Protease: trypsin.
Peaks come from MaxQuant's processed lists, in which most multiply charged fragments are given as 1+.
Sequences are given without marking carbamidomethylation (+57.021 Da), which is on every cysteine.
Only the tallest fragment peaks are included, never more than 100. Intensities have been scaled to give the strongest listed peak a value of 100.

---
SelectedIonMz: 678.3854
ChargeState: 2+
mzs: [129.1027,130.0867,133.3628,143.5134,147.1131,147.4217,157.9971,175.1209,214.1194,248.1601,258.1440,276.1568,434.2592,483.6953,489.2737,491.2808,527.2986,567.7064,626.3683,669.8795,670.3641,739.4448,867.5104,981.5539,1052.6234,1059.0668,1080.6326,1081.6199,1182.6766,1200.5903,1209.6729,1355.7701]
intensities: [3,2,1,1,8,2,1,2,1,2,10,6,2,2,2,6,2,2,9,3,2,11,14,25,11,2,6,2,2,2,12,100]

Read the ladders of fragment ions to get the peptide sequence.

The neutral mass calculated from the precursor m/z 678.3854 and charge 2+ is 1354.756 Da.

y series, read from the C-terminus, starting from water plus a proton (19.018):
y1 147.1131: +128.0953 = K
y2 276.1568: +129.0437 = E
y4 489.2737: +213.1169 = a gap that may be G + R, or N + V (this step gives no order)
From the last y ion up to MH+: 866.49 = a stretch that the mass alone does not identify

b ions read from the N-terminal end; the starting point is a proton (1.007):
b? 527.2986: +526.2913 = a stretch that the mass alone does not identify
b? 626.3683: +99.0697 = V
b? 739.4448: +113.0765 = L/I
b? 867.5104: +128.0656 = Q
b? 981.5539: +114.0435 = N
b? 1080.6326: +99.0787 = V
b? 1209.6729: +129.0403 = E
Last b -> MH+ - H2O (whole peptide): 128.08 = K

The steps fix <gap 526.2913>VLQNVEK, where a mass stands for residues that they leave open. L = Leu or Ile.

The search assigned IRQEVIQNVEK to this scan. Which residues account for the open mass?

- IRQE: calculated 526.286, observed 526.2913
Total: 1354.757 Da calculated, 1354.756 Da from the precursor.

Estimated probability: 0.99
Labelled peaks:
* 147.11 = y1
* 276.16 = y2
* 489.27 = y4
* 527.30 = b4
* 626.37 = b5
* 739.44 = b6
* 867.51 = b7
* 434.26 = b7(2+)
* 981.55 = b8
* 491.28 = b8(2+)
* 1080.63 = b9
* 1209.67 = b10
* 129.10 = y1-18
* 130.09 = y1-17
* 258.14 = y2-18
* 1052.62 = a9
* 669.88 = prec-17(2+)
* 1355.77 = prec
* 214.12 = internal NV